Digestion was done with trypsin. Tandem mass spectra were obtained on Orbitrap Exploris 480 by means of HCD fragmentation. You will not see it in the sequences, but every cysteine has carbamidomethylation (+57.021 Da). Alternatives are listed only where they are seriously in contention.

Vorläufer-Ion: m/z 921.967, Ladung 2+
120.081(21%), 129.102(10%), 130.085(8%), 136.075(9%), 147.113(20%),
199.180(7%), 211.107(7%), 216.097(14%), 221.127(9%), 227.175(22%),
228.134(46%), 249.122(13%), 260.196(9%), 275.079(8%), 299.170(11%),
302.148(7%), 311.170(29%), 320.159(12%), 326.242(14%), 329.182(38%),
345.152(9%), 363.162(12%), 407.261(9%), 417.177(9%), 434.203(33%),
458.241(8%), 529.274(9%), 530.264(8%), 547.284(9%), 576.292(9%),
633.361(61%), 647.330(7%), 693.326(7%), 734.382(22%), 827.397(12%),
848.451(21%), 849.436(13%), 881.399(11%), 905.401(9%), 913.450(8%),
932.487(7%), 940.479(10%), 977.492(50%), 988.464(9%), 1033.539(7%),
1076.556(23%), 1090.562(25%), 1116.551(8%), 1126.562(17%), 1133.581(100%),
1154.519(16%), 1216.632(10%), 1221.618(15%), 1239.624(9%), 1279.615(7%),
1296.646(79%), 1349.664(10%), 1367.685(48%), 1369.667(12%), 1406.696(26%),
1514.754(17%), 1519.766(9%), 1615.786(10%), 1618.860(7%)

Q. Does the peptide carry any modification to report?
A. Negative.

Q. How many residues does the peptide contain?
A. A total of 16 residues.

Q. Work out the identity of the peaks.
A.
120.081 imm F
129.102 y1-H2O
130.085 y1-NH3
136.075 imm Y
147.113 y1
211.107 b2-NH3
216.097 internal-NT
221.127 internal-TF-CO
228.134 b2
249.122 internal-TF
260.196 y2
302.148 internal-TFA-H2O
311.170 b3-H2O
320.159 internal-TFA
329.182 b3
407.261 y3
434.203 internal-NTFA
458.241 b4-H2O
529.274 b5-H2O
530.264 b5-NH3
547.284 b5
633.361 y5
693.326 b6-NH3
848.451 y7
913.450 precursor-NH3(2+)
977.492 y8
1076.556 y9
1116.551 y10-NH3
1133.581 y10
1279.615 y11-NH3
1296.646 y11
1349.664 y12-H2O
1367.685 y12
1514.754 y13
1615.786 y14

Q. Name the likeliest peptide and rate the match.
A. INTFAYGVENTPEFLK (confidence 99%)

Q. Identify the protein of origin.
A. Adenylate/guanylate cyclase (cyaA11, Q1MBD7, Rhizobium johnstonii), residues 86 to 101; the same sequence is also encoded elsewhere (other genes: 4).

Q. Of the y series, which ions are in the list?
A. y1, y2, y3, y5, y7, y8, y9, y10, y11, y12, y13 and y14.

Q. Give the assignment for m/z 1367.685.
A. Peak at m/z 1367.685, assigned y12: the last 12 residues (AYGVENTPEFLK), charge 1+.